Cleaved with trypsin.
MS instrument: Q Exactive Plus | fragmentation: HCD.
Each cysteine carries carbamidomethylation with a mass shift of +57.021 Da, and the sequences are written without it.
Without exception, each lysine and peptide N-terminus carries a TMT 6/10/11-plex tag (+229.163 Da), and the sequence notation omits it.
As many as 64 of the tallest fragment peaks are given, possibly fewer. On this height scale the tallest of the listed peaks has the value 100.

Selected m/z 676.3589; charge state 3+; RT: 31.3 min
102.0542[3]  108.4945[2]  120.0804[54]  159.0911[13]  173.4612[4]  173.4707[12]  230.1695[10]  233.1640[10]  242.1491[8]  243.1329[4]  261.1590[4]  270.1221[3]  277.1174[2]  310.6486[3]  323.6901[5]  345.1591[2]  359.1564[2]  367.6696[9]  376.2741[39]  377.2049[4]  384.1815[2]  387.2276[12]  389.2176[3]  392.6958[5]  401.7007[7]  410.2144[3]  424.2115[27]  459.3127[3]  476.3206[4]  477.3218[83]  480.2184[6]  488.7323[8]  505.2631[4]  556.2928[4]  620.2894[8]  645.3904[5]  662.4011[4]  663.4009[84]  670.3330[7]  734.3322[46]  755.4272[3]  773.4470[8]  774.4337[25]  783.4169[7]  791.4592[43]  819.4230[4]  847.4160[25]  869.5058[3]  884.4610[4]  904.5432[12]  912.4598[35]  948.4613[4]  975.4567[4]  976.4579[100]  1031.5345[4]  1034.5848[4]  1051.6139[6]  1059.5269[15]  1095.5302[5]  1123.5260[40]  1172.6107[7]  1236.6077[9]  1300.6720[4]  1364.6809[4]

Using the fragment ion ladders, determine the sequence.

Given a precursor m/z of 676.3589 and a charge of 3+, the neutral mass equals 2026.055 Da.

y ladder, read from the C-terminal end, beginning with water plus a proton (19.018):
y1 376.2741: +357.2563 = K(+229.16)
y2 477.3218: +101.0477 = T
y3 663.4009: +186.0791 = W
y4 791.4592: +128.0583 = Q
y5 904.5432: +113.0840 = L/I
y6 1051.6139: +147.0707 = F
Spacing between the final y ion and MH+: 975.45 = an unresolved gap

Here is the b series, read from the N-terminus and starting from a proton (1.007):
b1 377.2049: +376.1976 = M(+15.99) with the terminal +229.16
b2 505.2631: +128.0582 = Q
b3 620.2894: +115.0263 = D
b4 734.3322: +114.0428 = N
b5 847.4160: +113.0838 = L/I
b6 976.4579: +129.0419 = E
b7 1123.5260: +147.0681 = F
b8 1236.6077: +113.0817 = L/I

The spectrum is assigned to M[Oxidation]QDNLEFLQWTK, calculated mass 2026.060 Da. Telling L from I takes more than these masses.

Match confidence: 0.99
Interpreted peaks: 376.2741 y1, 477.3218 y2, 663.4009 y3, 791.4592 y4, 904.5432 y5, 1051.6139 y6, 377.2049 b1, 505.2631 b2, 620.2894 b3, 734.3322 b4, 847.4160 b5, 976.4579 b6, 1123.5260 b7, 1236.6077 b8, 459.3127 y2-H2O, 645.3904 y3-H2O, 323.6901 y3-NH3++, 773.4470 y4-H2O, 774.4337 y4-NH3, 387.2276 y4-H2O++, 1034.5848 y6-NH3, 556.2928 b3-CH4SO, 670.3330 b4-CH4SO, 783.4169 b5-CH4SO, 912.4598 b6-CH4SO, 1059.5269 b7-CH4SO, 1172.6107 b8-CH4SO, 1300.6720 b9-CH4SO, 819.4230 a5, 948.4613 a6, 1095.5302 a7, 233.1640 int(FL-CO), 242.1491 int(LQ), 243.1329 int(LE), 261.1590 int(FL), 277.1174 int(EF), 389.2176 int(FLQ), 102.0542 Imm-E, 120.0804 Imm-F, 159.0911 Imm-W, 230.1695 cleaved tag